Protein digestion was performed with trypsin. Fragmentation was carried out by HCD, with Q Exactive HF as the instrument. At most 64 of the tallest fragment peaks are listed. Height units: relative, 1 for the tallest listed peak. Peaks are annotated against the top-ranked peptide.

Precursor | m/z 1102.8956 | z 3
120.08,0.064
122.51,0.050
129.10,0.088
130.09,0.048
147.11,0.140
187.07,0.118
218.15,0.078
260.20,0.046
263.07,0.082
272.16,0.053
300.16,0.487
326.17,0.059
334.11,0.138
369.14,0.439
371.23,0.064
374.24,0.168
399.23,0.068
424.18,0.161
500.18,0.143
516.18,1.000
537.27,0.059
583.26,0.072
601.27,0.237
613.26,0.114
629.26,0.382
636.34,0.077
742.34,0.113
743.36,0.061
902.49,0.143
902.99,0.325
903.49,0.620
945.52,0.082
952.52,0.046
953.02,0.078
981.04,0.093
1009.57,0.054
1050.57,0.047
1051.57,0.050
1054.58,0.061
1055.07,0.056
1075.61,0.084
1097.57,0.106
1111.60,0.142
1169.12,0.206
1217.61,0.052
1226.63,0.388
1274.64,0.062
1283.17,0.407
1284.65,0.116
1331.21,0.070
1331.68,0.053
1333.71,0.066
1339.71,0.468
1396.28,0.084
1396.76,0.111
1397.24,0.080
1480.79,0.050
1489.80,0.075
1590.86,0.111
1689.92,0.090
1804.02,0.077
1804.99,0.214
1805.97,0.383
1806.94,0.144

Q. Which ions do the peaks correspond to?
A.
147.11 y1
260.20 y2
374.24 y3
636.34 y5
1333.71 y11
1489.80 y13
1590.86 y14
1689.92 y15
945.52 y17++
981.04 y18++
1054.58 y19++
1111.60 y20++
1169.12 y21++
1226.63 y22++
1283.17 y23++
1339.71 y24++
369.14 b4
516.18 b5
629.26 b6
742.34 b7
129.10 y1-H2O
130.09 y1-NH3
1217.61 y22-H2O++
1274.64 y23-NH3++
1331.21 y24-NH3++
601.27 a6
187.07 AD internal
263.07 DM[Oxidation] internal
272.16 ASI internal
334.11 ADM[Oxidation] internal
120.08 immonium F

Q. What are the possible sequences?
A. [Gln->pyro-Glu]-QAADM[Oxidation]ILLDDNFASIVTGVEEGRLIFDNLK (confidence 99%)

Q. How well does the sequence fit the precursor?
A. Calc. m/z 1102.8903, error +4.8 ppm.

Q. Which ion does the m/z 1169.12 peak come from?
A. That peak, m/z 1169.12, is y21++: the last 21 residues (DNFASIVTGVEEGRLIFDNLK), charge 2+.

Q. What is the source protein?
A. Sodium/potassium-transporting ATPase subunit alpha-1 (Atp1a1, Q8VDN2), residues 744 to 773; number of other genes with the same peptide: 3.